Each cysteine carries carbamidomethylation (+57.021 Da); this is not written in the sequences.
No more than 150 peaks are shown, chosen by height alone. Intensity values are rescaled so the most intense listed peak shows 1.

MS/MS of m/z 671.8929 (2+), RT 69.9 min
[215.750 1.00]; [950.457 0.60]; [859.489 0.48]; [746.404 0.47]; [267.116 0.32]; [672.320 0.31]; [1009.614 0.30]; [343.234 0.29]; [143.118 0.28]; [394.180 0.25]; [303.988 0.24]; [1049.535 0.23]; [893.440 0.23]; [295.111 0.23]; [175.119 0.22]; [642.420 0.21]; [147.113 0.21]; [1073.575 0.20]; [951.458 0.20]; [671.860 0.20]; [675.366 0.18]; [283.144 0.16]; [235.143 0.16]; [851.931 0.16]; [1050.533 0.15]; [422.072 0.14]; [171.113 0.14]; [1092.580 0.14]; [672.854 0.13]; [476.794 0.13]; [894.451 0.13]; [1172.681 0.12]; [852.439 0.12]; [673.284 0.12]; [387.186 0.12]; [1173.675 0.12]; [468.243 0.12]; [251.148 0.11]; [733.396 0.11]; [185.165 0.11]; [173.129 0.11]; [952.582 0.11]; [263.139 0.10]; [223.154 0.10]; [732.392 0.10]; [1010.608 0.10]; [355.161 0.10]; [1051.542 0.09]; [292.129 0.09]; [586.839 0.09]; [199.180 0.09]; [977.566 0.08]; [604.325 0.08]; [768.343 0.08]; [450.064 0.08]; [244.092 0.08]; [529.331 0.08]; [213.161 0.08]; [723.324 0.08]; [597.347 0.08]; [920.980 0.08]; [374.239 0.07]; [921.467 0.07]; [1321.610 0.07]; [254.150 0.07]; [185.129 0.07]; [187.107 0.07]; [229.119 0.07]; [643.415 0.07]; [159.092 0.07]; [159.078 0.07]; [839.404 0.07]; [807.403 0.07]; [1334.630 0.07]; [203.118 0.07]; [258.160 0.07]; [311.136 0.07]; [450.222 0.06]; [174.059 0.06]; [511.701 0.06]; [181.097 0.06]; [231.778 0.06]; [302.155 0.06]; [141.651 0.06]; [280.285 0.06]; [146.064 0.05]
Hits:
- AVYGPNVISVPVK | 99%
Modified residues: none; Molecular formula: C63H103N15O17; Monoisotopic mass: 1341.7656 Da; Matched intensity: 14%; From protein: Polyamine-transporting ATPase 13A2 (ATP13A2, F1MF00); Protein positions: 208-220; Order not fixed by the main ion series: A1-V2, P5-V7, S9-V10, P11-V12
Fragment annotation: y1 +K at 147.113 | y3 +PV at 343.234 | y5 +SV at 529.331 | y6 +I at 642.420 | y9 +PNV at 952.582 | y9(2+) at 476.794 | y10 +G at 1009.614 | y11(2+) +Y at 586.839 | b2 +AV at 171.113 | a2 at 143.118
Likely interfering peptide: ASIDVIAATENIK (2+), giving b2 at 159.078 | y3 at 374.239 | b4 at 387.186 | y6 at 675.366 | y7 at 746.404 | y8 at 859.489

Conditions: Origin (species): Bos taurus. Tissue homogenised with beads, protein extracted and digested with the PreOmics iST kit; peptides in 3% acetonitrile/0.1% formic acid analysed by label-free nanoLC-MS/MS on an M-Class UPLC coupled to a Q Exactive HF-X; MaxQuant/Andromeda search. Conditions of this sample: material: hypothalamic arcuate nucleus. Cleavage enzyme: trypsin. Peptide fragmentation: HCD.